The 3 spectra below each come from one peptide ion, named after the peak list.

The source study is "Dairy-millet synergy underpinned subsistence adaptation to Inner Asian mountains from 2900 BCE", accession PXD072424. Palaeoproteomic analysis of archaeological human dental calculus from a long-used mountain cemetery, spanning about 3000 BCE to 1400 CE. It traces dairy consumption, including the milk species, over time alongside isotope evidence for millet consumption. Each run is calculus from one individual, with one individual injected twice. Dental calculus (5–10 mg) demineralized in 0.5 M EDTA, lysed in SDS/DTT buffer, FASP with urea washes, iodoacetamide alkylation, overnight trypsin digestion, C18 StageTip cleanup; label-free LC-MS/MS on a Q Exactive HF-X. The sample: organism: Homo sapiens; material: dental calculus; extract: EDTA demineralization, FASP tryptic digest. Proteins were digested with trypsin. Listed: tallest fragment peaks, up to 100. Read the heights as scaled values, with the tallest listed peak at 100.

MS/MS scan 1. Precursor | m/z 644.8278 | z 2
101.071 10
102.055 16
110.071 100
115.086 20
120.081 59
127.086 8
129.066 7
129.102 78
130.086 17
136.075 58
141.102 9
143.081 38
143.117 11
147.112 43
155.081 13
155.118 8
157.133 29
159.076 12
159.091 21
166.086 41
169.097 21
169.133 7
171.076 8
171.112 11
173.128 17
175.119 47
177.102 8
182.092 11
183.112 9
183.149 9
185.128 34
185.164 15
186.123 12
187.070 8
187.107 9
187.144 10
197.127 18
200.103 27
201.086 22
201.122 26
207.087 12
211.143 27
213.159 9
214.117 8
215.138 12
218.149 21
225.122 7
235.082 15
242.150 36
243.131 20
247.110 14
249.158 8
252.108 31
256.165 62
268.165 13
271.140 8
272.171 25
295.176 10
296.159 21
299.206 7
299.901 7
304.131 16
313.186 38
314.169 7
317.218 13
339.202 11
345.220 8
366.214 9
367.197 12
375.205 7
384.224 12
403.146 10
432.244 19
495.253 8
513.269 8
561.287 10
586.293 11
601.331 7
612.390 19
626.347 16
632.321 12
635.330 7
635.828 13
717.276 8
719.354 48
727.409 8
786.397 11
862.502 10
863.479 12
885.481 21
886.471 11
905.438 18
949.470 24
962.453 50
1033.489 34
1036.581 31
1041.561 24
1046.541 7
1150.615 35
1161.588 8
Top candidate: AALAGWSAEDVAK [99%]
Fragment annotation: 102.055 Imm-E; 115.086 a2; 129.102 y1-H2O; 130.086 y1-NH3; 143.081 b2; 147.112 y1; 159.091 Imm-W; 201.122 y2-NH3; 218.149 y2; 242.150 internal-LAG; 256.165 b3; 299.206 y3-H2O; 313.186 internal-ALAG; 317.218 y3; 366.214 b5-H2O; 384.224 b5; 403.146 internal-SAED; 432.244 y4; 561.287 y5; 632.321 y6; 635.828 prec-H2O²⁺; 719.354 y7; 905.438 y8; 962.453 y9; 1033.489 y10

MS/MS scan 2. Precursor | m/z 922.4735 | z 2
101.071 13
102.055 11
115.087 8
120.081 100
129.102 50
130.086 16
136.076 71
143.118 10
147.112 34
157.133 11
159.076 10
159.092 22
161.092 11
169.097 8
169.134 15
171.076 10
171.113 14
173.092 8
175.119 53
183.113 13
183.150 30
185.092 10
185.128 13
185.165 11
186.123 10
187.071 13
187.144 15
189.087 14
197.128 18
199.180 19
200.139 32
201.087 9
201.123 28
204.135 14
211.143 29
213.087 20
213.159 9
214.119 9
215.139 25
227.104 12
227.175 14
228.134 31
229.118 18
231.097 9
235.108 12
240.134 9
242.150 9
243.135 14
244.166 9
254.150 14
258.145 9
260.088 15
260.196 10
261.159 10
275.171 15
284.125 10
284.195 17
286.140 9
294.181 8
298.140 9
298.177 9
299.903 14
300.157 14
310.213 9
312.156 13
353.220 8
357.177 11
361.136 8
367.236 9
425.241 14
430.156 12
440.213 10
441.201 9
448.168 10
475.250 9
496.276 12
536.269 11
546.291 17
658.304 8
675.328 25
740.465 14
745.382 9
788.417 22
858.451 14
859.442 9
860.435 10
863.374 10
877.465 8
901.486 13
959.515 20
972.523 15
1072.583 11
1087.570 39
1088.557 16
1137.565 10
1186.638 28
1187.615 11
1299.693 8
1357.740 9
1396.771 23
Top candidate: TSGDSPIVDALIEAAEAGK [99%]
Fragment annotation: 102.055 Imm-E; 129.102 y1-H2O; 130.086 y1-NH3; 147.112 y1; 161.092 a2; 171.076 b2-H2O; 186.123 y2-H2O; 189.087 b2; 204.135 y2; 258.145 y3-NH3; 260.088 internal-SGD; 275.171 y3; 286.140 internal-VDA; 298.177 internal-SPI; 300.157 internal-DAL; 310.213 internal-PIV; 361.136 b4; 425.241 internal-PIVD; 430.156 b5-H2O; 448.168 b5; 475.250 y5; 496.276 internal-PIVDA; 546.291 y6; 658.304 b7; 675.328 y7; 788.417 y8; 901.486 y9; 972.523 y10; 1087.570 y11; 1186.638 y12; 1299.693 y13; 1396.771 y14

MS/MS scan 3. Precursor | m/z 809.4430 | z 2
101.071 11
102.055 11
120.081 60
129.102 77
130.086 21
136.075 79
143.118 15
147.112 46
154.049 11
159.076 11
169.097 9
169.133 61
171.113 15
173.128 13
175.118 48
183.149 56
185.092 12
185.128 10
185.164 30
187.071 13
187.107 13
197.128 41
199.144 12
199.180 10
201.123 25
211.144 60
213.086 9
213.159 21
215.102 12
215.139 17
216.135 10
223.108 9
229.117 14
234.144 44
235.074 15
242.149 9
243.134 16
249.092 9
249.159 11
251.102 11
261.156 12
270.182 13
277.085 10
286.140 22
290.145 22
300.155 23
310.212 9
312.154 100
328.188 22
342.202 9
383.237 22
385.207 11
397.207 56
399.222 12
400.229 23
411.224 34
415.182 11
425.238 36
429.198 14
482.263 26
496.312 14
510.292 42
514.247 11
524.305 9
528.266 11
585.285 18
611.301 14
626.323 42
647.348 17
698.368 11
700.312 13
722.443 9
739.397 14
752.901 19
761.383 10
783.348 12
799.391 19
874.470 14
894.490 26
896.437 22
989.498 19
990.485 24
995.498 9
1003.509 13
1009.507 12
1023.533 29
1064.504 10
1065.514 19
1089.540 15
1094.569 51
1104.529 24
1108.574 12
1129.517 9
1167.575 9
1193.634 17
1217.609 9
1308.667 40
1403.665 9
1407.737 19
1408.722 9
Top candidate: IPVDVAEGDLVIYSK [99%]
Fragment annotation: 102.055 Imm-E; 129.102 y1-H2O; 130.086 y1-NH3; 136.075 Imm-Y; 147.112 y1; 183.149 a2; 211.144 b2; 216.135 y2-H2O; 234.144 y2; 286.140 internal-DVA; 300.155 internal-VAE; 310.212 b3; 312.154 internal-PVD; 328.188 internal-DLV; 385.207 internal-VDVA; 397.207 y3; 411.224 internal-PVDV; 415.182 internal-DVAE; 425.238 b4; 482.263 internal-PVDVA; 496.312 a5; 510.292 y4; 524.305 b5; 611.301 internal-PVDVAE; 722.443 y6; 752.901 y14²⁺; 894.490 y8; 896.437 b9; 1023.533 y9; 1094.569 y10; 1193.634 y11; 1308.667 y12; 1407.737 y13